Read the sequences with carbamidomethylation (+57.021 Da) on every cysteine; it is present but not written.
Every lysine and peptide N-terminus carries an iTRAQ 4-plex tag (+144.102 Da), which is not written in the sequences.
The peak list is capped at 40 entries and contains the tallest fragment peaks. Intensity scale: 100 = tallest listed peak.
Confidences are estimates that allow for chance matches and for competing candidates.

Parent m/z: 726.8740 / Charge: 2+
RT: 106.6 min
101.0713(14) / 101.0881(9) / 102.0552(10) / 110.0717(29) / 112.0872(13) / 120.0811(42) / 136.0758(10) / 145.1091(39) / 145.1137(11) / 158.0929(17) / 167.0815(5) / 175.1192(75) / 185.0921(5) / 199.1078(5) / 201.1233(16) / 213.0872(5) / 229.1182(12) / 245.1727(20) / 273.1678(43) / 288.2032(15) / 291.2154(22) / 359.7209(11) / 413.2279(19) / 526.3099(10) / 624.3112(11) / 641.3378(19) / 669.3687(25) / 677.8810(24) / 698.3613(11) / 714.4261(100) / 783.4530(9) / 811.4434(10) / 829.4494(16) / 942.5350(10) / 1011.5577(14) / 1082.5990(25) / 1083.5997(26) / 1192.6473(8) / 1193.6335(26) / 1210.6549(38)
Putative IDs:
1. QAS[Phospho]LDGLQQLR (prob. 99%)
Mods: phosphorylation on S3
Calculated mass: 1451.7255 Da
Precursor error: +5.4 ppm
Intensity explained: 66%
Taxon: Mus musculus
Order taken from the database: A2-S3, G6-Q9
Identified fragments:
175.1192	y1+
288.2032	y2+
714.4261	y6+
829.4494	y7+
942.5350	y8+
273.1678	b1+
158.0929	y1-NH3+
1011.5577	y9-H3PO4+
1082.5990	y10-H3PO4+
413.2279	b3-H3PO4+
526.3099	b4-H3PO4+
641.3378	b5-H3PO4+
698.3613	b6-H3PO4+
811.4434	b7-H3PO4+
245.1727	a1+
677.8810	precursor-H3PO4++
201.1233	internal-LD-CO
229.1182	internal-LD
101.0713	imm Q
112.0872	imm R-NH3
145.1091	whole tag
1083.5997	y10-H3PO4+ M+1

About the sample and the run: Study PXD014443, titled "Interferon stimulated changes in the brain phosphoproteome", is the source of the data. Origin (species): Mus musculus. Experimental condition: material: primary astrocytes; extract: singly phosphorylated peptides; fraction: 2. Cleaved with trypsin. Measurements were performed with Q Exactive as the instrument.